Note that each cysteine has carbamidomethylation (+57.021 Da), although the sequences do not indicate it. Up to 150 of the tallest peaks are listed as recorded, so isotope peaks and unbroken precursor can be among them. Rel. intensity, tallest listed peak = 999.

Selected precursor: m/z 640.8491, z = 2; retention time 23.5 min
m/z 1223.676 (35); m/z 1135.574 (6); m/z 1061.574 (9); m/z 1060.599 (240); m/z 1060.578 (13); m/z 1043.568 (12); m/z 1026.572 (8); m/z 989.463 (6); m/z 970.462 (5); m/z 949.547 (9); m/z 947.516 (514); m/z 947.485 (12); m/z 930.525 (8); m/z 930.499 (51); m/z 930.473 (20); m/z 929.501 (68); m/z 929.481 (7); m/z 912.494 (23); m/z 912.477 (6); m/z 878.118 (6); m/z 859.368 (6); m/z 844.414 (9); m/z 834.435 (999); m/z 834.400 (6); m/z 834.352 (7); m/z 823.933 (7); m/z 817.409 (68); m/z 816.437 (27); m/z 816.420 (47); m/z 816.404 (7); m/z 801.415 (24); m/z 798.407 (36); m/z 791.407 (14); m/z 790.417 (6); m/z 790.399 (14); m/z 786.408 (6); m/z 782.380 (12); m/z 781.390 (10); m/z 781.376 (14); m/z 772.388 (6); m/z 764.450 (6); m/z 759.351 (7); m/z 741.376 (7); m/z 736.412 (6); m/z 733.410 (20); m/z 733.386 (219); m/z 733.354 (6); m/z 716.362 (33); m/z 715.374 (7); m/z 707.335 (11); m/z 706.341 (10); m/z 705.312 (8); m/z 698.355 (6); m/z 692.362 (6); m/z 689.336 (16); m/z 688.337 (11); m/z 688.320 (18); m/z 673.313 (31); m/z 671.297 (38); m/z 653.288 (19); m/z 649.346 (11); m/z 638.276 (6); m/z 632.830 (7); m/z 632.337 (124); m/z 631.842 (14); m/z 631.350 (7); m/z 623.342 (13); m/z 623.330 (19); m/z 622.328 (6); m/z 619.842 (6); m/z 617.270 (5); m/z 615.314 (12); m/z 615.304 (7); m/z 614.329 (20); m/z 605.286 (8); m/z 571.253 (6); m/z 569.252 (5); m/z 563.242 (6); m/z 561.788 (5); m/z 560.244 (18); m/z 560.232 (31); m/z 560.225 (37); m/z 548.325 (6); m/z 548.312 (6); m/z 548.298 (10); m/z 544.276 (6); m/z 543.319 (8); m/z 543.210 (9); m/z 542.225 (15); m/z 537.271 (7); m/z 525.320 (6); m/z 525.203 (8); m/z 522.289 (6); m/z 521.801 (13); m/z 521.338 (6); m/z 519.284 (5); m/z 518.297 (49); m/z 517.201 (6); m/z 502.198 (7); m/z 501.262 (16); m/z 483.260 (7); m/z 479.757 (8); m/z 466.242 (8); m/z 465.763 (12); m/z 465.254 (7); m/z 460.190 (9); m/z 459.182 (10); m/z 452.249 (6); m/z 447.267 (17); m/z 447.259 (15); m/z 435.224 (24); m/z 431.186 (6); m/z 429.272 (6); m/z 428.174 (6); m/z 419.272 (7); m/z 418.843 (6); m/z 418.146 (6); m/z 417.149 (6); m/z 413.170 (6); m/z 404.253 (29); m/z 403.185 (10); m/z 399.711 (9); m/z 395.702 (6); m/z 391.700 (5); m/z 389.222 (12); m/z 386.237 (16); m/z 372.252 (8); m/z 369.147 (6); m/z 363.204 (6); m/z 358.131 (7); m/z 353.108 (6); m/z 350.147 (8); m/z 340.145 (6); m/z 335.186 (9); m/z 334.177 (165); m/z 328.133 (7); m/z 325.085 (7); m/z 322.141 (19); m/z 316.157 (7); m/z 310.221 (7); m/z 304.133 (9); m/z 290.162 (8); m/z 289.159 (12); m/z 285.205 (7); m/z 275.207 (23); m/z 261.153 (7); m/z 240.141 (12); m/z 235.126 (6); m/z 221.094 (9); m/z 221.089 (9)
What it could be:
* GYLITTNNEKK: near certain
Modified residues: none
Molecular formula: C56H93N15O19
Calculated monoisotopic mass: 1279.6772 Da
Error: +5.0 ppm
Bond coverage: 9 of 10
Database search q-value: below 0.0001
Species: Chryseobacterium nematophagum
Measured neutral mass: 1279.684 Da
Residues whose order the peaks leave open: none
Peak identities: b2 = 221.094, y2 = 275.207, b3 = 334.177, y3-H2O = 386.237, y3 = 404.253, internal LITT = 429.272, internal TTNN = 431.186, b4 = 447.259, internal TNNE = 459.182, y8-H2O(2+) = 465.254, y4-NH3 = 501.262, y4 = 518.297, y9-H2O(2+) = 521.801, y9-NH3(2+) = 522.289, b5 = 548.312, y5-H2O = 614.329, y5-NH3 = 615.314, b6-H2O = 631.350, prec-H2O(2+) = 631.842, y5 = 632.337, b6 = 649.346, y6-H2O = 715.374, y6-NH3 = 716.362, y6 = 733.386, y7-H2O = 816.420, y7-NH3 = 817.409, y7 = 834.435, y8-H2O = 929.501, y8-H2O M+1 = 930.499, y8 = 947.516, b9-NH3 = 989.463, y9-NH3 = 1043.568, y9 = 1060.599, y10 = 1223.676

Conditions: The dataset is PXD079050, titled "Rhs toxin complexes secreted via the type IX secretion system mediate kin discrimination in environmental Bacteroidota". Sample origin: Chryseobacterium nematophagum. Conditions of this sample: material: culture supernatant (secreted proteins); time: overnight culture; extract: TCA precipitation. The protease here was trypsin. For these measurements the instrument was timsTOF HT.